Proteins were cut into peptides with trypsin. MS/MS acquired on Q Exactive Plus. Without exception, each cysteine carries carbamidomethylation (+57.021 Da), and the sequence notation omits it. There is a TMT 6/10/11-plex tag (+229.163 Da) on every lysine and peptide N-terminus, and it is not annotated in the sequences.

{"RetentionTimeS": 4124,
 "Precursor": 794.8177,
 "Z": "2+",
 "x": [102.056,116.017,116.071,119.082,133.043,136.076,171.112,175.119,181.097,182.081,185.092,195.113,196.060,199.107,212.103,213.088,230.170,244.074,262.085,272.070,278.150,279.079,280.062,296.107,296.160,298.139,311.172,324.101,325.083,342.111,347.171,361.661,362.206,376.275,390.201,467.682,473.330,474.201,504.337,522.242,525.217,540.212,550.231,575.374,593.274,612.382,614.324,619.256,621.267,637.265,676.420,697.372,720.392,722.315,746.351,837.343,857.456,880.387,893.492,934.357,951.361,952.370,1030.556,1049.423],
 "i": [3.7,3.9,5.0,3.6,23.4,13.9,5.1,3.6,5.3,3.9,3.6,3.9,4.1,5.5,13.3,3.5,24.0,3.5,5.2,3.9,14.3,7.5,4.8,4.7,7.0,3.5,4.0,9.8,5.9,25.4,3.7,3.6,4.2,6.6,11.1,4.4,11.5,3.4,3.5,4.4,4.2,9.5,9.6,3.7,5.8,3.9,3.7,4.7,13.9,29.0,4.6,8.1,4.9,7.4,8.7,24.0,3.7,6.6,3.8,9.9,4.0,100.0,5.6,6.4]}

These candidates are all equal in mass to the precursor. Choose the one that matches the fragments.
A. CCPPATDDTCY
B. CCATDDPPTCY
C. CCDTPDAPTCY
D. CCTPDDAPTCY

Choose B, CCATDDPPTCY.

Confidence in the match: very strong, 99%
Interpreted peaks:
182.081 y1
342.111 y2
540.212 y4
637.265 y5
390.201 b1
550.231 b2
621.267 b3
722.315 b4
837.343 b5
952.370 b6
1049.423 b7
324.101 y2-H2O
619.256 y5-H2O
934.357 b6-H2O
362.206 a1
522.242 a2
593.274 a3
171.112 internal-PT-CO
181.097 internal-PT-H2O
185.092 internal-DP-CO
195.113 internal-PP
199.107 internal-PT
213.088 internal-DP
244.074 internal-TC-H2O
262.085 internal-TC
278.150 internal-PPT-H2O
296.160 internal-PPT
133.043 immonium C(cam)
136.076 immonium Y
230.170 intact tag